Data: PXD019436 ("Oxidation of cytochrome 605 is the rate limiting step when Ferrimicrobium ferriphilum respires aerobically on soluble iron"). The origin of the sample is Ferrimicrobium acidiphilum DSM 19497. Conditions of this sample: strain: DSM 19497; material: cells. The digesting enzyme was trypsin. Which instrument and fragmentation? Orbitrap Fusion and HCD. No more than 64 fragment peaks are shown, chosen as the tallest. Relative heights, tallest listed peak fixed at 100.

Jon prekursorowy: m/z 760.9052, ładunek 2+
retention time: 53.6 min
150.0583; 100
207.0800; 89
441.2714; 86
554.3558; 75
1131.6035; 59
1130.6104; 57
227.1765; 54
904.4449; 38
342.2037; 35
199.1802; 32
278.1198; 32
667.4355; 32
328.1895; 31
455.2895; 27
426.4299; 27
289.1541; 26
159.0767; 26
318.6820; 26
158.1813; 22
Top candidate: LIVDLLYENGLAGM
P(correct): 0.99
Mods: none | Calculated mass: 1519.7956 Da | Error: +0.2 ppm | Share of listed intensity explained: 71% | Cleavages seen: 8 of 13 | Protein: Ketol-acid reductoisomerase (NADP(+)) (ilvC, A0A0D8FW30) | Location: 234-247 | Order taken from the database: V3-D4, Y7-G10
Ions assigned: 150.0583 y1, 207.0800 y2, 441.2714 b4, 554.3558 b5, 1130.6104 b10, 227.1765 b2, 342.2037 internal DLL, 199.1802 a2, 278.1198 y3, 667.4355 b6, 328.1895 internal IVD